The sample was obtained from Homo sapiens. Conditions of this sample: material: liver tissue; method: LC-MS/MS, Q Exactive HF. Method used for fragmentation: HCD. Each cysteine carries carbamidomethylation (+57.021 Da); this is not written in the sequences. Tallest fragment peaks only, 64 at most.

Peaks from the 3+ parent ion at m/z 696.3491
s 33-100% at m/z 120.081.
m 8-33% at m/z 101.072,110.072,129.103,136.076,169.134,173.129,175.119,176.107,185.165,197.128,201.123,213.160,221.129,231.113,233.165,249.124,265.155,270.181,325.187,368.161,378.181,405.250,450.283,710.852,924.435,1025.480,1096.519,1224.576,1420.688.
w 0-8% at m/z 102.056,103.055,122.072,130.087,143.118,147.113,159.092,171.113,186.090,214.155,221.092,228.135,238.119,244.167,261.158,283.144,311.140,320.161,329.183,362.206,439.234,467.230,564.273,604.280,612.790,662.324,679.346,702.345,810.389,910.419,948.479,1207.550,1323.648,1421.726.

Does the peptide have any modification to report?
Negative.

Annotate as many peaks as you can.
175.119 y(1) +R, 450.283 y(3) +FK, 679.346 y(5) +ND, 810.389 y(6) +M, 924.435 y(7) +N, 1025.480 y(8) +T, 1096.519 y(9) +A, 1224.576 y(10) +Q, 612.790 y(10)²⁺, 1323.648 y(11) +V, 662.324 y(11)²⁺, 1420.688 y(12) +P, 710.852 y(12)²⁺, 249.124 b(2) +FT, 1207.550 y(10)-NH3, 604.280 y(10)-NH3²⁺, 702.345 y(12)-NH3²⁺, 231.113 b(2)-H2O, 378.181 b(3)-H2O, 221.129 a(2), 143.118 internal IG-CO, 169.134 internal PV-CO, 171.113 internal IG, 197.128 internal PV, 228.135 internal VQ, 233.165 internal FI-CO, 261.158 internal FI, 325.187 internal PVQ, 362.206 internal TFI, 101.072 Imm-Q, 120.081 Imm-F

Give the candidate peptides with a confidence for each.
{"FTFIGTPVQATNMNDFKR": "near certain"}

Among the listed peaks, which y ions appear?
y1, y3, y5, y6, y7, y8, y9, y10, y11 and y12.

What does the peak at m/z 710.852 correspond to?
The signal at m/z 710.852 corresponds to y(12)²⁺, namely the last 12 residues (PVQATNMNDFKR), charge 2+.

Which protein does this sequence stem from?
Thioredoxin-like protein 1 (TXNL1, O43396), residues 263 to 280.

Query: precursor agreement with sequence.
The calculated m/z comes out at 696.3508, for an error of -2.5 ppm.